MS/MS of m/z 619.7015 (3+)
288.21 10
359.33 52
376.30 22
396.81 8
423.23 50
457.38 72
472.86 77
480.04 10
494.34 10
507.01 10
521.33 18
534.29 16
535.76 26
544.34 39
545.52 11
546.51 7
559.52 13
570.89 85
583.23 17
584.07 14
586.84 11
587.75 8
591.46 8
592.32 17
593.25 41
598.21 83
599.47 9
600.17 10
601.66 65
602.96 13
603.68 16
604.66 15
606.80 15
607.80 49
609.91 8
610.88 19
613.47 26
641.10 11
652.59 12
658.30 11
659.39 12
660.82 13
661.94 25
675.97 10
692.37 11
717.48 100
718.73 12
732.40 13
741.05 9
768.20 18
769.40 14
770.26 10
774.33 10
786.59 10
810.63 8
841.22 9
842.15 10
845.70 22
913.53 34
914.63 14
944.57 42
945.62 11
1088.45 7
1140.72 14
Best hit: [+229.1629]-FNALK[+42.0106]VPVPEDK[+229.1629] (confidence 98%)
Modified residues: a TMT 6/10/11-plex tag on the N-terminus, acetylation on K5 and a TMT 6/10/11-plex tag on K12; Elemental formula: C81[13C]8H143N17[15N]2O23; Theoretical neutral mass: 1856.0813 Da; Mass error: +0.7 ppm; Share of listed intensity explained: 48%; Backbone bonds with an ion: 7 of 11; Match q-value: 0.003; Protein match: ATP synthase peripheral stalk subunit d, mitochondrial (ATP5PD, O75947); Taxon: Homo sapiens
Interpreted peaks:
288.21 10 unassigned
359.33 52 y4^2+
376.30 22 y1
396.81 8 unassigned
423.23 50 b5^2+
457.38 72 y6^2+
472.86 77 b6^2+
480.04 10 unassigned
494.34 10 unassigned
507.01 10 y7^2+
521.33 18 b7^2+
534.29 16 a3
535.76 26 unassigned
544.34 39 b3-18
545.52 11 b3-18 iso1
546.51 7 unassigned
559.52 13 unassigned
570.89 85 b8^2+
583.23 17 unassigned
584.07 14 unassigned
586.84 11 unassigned
587.75 8 unassigned
591.46 8 unassigned
592.32 17 y8^2+
593.25 41 unassigned
598.21 83 unassigned
599.47 9 unassigned
600.17 10 unassigned
601.66 65 unassigned
602.96 13 unassigned
603.68 16 unassigned
604.66 15 unassigned
606.80 15 unassigned
607.80 49 unassigned
609.91 8 unassigned
610.88 19 unassigned
613.47 26 unassigned
641.10 11 unassigned
652.59 12 unassigned
658.30 11 unassigned
659.39 12 unassigned
660.82 13 unassigned
661.94 25 unassigned
675.97 10 unassigned
692.37 11 unassigned
717.48 100 y4
718.73 12 unassigned
732.40 13 unassigned
741.05 9 y11^2+
768.20 18 unassigned
769.40 14 unassigned
770.26 10 unassigned
774.33 10 unassigned
786.59 10 unassigned
810.63 8 unassigned
841.22 9 unassigned
842.15 10 unassigned
845.70 22 unassigned
913.53 34 y6
914.63 14 y6 iso1
944.57 42 b6
945.62 11 b6 iso1
1088.45 7 unassigned
1140.72 14 b8

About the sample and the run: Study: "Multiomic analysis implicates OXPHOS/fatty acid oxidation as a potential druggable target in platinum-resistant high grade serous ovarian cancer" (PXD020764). The sample was taken from Homo sapiens. Sample conditions: material: cells; health: high grade serous ovarian cancer; extract: acetyl-lysine peptide enrichment (acetylome); multiplexed conditions: cell line pairs (platinum-sensitive and resistant), carboplatin 8 h, 24 h or vehicle, plus bridge channel. The digest was prepared with trypsin. Fragmentation was carried out by CID, with Orbitrap Fusion as the instrument. The fragment scans are low resolution (about ±0.5 m/z).